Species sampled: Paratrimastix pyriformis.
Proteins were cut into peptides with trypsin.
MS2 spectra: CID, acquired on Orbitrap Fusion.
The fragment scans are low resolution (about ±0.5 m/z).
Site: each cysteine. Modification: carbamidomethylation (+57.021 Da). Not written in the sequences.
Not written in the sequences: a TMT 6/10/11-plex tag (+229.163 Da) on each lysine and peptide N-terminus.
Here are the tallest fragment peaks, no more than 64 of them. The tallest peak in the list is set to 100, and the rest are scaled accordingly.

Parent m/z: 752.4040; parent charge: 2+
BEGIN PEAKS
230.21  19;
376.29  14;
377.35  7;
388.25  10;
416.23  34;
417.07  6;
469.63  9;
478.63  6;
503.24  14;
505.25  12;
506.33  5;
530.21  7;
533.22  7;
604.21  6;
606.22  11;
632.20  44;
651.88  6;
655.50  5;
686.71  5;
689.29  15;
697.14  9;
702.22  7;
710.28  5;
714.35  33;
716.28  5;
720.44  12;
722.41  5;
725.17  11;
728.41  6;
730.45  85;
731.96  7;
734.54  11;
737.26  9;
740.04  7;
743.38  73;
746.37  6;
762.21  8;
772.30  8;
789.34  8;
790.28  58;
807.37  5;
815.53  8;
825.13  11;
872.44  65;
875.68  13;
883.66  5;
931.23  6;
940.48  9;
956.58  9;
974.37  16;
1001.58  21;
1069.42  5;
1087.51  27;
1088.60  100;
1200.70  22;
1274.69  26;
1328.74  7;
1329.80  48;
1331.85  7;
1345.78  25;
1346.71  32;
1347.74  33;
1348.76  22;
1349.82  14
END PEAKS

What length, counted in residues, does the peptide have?
11 residues in total.

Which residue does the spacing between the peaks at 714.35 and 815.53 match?
The spacing comes out at 101.18. That corresponds to threonine (T), residue mass 101.05.

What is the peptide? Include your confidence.
WSEGTPSLIER - 0.99

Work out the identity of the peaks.
a1 at 388.25 | b1 at 416.23 | b2 at 503.24 | y4 at 530.21 | a3 at 604.21 | b3 at 632.20 | b4 at 689.29 | y6 at 714.35 | p-H2O++ at 743.38 | b5-H2O at 772.30 | b5 at 790.28 | y7 at 815.53 | y8 at 872.44 | b7-H2O at 956.58 | b7 at 974.37 | y9 at 1001.58 | b8-H2O at 1069.42 | b8 at 1087.51 | y10 at 1088.60 | b9 at 1200.70 | b10 at 1329.80